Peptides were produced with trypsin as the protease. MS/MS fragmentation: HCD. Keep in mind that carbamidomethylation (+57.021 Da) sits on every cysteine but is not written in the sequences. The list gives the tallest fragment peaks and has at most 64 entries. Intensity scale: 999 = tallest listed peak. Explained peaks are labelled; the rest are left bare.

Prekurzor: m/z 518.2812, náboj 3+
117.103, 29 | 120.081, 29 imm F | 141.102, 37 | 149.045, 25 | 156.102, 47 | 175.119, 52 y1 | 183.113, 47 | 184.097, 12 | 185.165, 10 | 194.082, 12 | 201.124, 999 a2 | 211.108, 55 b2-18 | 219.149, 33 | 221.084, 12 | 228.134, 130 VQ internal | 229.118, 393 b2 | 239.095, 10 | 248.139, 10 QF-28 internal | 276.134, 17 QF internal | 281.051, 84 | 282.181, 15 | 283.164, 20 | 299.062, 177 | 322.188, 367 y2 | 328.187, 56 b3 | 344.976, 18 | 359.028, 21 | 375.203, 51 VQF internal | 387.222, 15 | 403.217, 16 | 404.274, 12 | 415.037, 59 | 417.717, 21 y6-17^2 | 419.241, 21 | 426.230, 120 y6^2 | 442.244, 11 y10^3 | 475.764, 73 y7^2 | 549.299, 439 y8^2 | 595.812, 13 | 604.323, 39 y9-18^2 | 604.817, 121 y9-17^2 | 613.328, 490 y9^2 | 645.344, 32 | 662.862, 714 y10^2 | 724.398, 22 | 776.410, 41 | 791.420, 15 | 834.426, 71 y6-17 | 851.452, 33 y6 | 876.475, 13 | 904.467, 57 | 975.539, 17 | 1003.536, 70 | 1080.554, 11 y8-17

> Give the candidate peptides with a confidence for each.
DIVQFVPFREFR - high, 99%